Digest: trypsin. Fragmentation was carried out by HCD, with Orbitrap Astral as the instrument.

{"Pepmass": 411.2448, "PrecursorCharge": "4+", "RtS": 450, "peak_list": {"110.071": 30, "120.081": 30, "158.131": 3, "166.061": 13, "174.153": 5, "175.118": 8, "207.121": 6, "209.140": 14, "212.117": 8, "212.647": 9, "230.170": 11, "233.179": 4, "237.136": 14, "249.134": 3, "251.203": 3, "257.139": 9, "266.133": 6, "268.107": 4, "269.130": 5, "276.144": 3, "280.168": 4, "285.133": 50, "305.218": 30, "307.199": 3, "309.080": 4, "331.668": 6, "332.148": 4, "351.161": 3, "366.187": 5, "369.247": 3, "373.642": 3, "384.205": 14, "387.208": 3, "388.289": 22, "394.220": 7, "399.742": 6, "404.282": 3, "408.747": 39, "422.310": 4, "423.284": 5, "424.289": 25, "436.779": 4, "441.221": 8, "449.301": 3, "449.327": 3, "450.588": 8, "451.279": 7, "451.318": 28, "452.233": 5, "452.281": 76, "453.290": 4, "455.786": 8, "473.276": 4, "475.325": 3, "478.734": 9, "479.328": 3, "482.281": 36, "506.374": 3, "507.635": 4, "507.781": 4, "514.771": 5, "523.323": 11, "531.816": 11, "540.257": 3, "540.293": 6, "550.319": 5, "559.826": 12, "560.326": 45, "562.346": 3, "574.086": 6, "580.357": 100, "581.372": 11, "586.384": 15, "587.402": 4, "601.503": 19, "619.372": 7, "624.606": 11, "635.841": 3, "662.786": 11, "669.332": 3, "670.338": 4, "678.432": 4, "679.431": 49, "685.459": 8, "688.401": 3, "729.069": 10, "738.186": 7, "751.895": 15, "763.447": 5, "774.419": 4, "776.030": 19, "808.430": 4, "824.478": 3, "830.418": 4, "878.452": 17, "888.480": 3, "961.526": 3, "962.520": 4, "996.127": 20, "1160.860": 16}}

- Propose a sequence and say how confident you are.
  [TMTpro]-FAGVFHVEK[TMTpro] [near certain, 99%]

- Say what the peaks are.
  110.07  H immonium
120.08  F immonium
209.14  int. HV-CO
237.14  int. HV
257.14  int. FH-CO
285.13  int. FH
384.21  int. VFH
399.74  y4-H2O++
408.75  y4++
424.29  a1
441.22  int. GVFH
451.32  y1
452.28  b1
473.28  y5-H2O++
482.28  b6++
523.32  b2
531.82  b7++
560.33  y7++
562.35  y2-H2O
580.36  y2
679.43  y3

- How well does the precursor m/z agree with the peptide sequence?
  Theory gives m/z 411.2457; the error is then -2.1 ppm.

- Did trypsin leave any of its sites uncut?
  The peptide contains none.